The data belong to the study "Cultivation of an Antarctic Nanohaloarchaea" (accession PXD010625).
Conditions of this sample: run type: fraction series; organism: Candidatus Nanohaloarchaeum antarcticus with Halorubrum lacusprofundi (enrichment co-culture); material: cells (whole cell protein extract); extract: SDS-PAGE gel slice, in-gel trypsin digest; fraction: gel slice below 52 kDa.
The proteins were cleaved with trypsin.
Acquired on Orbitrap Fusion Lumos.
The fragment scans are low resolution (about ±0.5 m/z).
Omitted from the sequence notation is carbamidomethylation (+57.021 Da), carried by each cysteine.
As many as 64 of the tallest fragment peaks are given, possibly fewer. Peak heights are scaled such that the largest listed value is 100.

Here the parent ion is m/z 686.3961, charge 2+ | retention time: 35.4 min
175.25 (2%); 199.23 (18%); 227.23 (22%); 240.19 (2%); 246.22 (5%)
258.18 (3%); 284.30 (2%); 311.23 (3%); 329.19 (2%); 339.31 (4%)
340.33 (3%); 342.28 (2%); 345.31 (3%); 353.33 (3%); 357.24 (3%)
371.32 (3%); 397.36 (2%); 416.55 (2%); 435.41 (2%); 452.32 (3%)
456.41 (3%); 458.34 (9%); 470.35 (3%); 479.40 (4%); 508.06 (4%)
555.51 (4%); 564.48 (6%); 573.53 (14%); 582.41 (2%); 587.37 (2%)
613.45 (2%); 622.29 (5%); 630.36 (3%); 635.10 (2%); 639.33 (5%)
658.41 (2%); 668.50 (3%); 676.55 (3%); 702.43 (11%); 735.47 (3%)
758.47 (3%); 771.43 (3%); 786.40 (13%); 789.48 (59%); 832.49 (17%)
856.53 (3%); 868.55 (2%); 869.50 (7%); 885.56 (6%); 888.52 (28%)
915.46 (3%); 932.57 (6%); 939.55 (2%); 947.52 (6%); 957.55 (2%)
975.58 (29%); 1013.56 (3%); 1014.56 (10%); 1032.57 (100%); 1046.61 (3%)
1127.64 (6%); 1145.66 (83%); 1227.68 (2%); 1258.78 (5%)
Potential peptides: {"LLLGSVSEDIVAR": "70%", "LLLGSVSEEVVAR": "30%"}
Fragment annotation (top candidate):
  175.25 y1
  199.23 a2
  227.23 b2
  246.22 y2
  340.33 b3
  345.31 y3
  397.36 b4
  456.41 a5
  458.34 y4
  573.53 y5 or y11++
  702.43 y6
  789.48 y7
  888.52 y8
  957.55 y9-H2O
  975.58 y9
  1014.56 y10-H2O
  1032.57 y10
  1127.64 y11-H2O
  1145.66 y11
  1258.78 y12